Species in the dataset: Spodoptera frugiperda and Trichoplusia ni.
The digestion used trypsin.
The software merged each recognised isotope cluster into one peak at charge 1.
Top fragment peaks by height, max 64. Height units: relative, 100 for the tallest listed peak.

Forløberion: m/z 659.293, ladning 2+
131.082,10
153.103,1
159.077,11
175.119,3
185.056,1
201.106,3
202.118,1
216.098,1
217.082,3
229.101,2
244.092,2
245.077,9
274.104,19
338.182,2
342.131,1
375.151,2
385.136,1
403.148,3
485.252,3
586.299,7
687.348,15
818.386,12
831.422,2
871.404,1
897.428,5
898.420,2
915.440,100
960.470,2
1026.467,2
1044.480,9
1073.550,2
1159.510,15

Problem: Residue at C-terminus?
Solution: R, arginine.

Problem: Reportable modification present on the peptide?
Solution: Modifications to report: none.

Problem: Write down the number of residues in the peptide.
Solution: The peptide is 11 residues long.

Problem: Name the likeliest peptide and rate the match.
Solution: SADEPMTTFYR (firm, 99%)

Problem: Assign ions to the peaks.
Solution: a2 at 131.08; b2 at 159.08; y1 at 175.12; int. PM-CO at 201.11; int. DE-CO at 217.08; int. PM at 229.10; int. DE at 245.08; b3 at 274.10; y2 at 338.18; int. DEP at 342.13; a4 at 375.15; b4-H2O at 385.14; b4 at 403.15; y3 at 485.25; y4 at 586.30; y5 at 687.35; y6 at 818.39; y7-H2O at 897.43; y7-NH3 at 898.42; y7 at 915.44; y8-H2O at 1026.47; y8 at 1044.48; y9 at 1159.51

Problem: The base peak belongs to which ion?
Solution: At m/z 915.440 the ion is y7, which denotes the last 7 residues (PMTTFYR), charge 1+.